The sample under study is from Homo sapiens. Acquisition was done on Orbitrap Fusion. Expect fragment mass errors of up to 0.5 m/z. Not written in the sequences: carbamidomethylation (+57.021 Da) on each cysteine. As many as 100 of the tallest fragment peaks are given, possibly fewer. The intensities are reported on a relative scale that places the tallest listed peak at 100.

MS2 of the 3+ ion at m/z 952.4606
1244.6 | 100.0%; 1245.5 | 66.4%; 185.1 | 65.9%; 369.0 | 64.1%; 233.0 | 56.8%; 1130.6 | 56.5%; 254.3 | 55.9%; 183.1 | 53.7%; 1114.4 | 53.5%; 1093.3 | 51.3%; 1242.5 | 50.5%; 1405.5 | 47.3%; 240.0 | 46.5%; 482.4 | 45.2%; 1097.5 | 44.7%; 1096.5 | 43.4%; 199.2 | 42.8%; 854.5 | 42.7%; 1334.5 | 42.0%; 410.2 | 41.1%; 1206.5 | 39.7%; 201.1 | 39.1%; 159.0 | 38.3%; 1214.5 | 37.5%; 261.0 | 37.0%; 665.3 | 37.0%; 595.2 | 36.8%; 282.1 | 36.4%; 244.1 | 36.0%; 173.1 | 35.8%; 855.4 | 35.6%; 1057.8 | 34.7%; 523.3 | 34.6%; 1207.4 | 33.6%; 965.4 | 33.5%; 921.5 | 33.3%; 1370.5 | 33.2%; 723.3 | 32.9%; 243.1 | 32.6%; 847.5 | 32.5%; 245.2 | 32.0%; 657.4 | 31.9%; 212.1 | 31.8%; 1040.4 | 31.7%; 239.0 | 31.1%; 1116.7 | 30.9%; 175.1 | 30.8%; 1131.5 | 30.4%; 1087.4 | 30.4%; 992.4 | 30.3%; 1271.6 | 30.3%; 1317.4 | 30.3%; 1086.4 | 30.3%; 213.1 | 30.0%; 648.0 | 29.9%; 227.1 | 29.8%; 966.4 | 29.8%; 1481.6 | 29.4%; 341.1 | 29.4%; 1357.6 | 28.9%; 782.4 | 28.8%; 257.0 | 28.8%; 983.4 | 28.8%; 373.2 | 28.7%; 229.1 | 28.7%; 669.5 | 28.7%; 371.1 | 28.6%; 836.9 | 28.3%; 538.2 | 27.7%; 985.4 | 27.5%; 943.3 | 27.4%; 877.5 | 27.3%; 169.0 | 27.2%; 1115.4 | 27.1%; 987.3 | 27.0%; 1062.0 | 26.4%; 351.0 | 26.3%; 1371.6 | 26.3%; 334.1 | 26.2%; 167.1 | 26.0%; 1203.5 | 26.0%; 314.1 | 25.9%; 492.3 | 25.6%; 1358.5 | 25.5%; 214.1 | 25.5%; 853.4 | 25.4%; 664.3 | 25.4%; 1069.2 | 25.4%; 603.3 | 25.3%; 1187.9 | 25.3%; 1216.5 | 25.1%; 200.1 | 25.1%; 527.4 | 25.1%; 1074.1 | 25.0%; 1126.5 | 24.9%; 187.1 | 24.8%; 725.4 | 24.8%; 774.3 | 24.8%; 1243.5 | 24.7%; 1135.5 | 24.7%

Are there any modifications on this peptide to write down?
Yes, record a heavy SILAC label on R6 and a heavy SILAC label on K23.

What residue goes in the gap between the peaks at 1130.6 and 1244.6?
Between the peaks lies a gap of 114.0, matching asparagine (N), for which the residue mass is 114.0.

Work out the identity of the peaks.
254.3 (y2 +VK(+8.01)), 369.0 (y3 +D), 482.4 (y4 +L), 595.2 (y5 +L), 723.3 (y6 +Q), 1130.6 (y9 +DYE), 1244.6 (y10 +N), 1357.6 (y11 +L), 261.0 (b2 +EM), 983.4 (b8), 492.3 (b8^2), 1114.4 (b9 +M), 1242.5 (b10 +Q), 1370.5 (b11 +Q), 1187.9 (b19^2), 243.1 (b2-H2O), 314.1 (b3-H2O), 965.4 (b8-H2O), 1481.6 (b12-NH3), 233.0 (a2), 1115.4 (b9 isotope), 1131.5 (y9 isotope), 1243.5 (b10 isotope), 1245.5 (y10 isotope), 1358.5 (y11 isotope), 1371.6 (b11 isotope)

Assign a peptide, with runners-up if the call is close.
EMAEIR(+10.01)DQMQQQLNDYEQLLDVK(+8.01) (confidence 99%)

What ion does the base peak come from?
mz=1244.6; ion=y10; description=the last 10 residues (NDYEQLLDVK), charge 1+

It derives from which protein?
Lamin-B1 (LMNB1, P20700), residues 345 to 367.

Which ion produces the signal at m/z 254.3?
The peak at m/z 254.3 belongs to y2, i.e. the last 2 residues (VK), charge 1+.

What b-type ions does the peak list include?
b2, b8, b9, b10, b11 and b19.